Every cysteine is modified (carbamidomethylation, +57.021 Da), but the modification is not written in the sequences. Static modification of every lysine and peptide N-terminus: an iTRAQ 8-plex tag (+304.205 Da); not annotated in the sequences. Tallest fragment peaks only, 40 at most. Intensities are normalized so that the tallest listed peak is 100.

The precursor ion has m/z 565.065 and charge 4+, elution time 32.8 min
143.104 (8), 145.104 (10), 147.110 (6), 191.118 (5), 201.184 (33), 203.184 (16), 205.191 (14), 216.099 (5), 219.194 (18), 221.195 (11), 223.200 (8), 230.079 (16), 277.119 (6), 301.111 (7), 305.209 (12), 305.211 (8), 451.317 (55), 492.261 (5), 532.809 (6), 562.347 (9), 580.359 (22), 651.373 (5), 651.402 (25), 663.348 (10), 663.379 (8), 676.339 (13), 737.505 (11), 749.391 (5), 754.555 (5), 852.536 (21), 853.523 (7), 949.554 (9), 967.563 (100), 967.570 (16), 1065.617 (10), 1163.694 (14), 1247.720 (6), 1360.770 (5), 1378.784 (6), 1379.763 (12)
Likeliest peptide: KLQLEETMPSPYGR
How sure: 60%
Other candidates: none of these 40%
Identified fragments: tag ion 305.211, y4 492.261, y6 676.339, b1 737.505

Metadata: Sample from Felis catus. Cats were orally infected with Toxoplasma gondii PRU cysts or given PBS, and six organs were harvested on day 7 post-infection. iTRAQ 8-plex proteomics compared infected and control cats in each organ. Recorded for this sample: time: 7 days post-infection. Proteolysis was carried out with trypsin. What were the spectra measured on? TripleTOF 5600.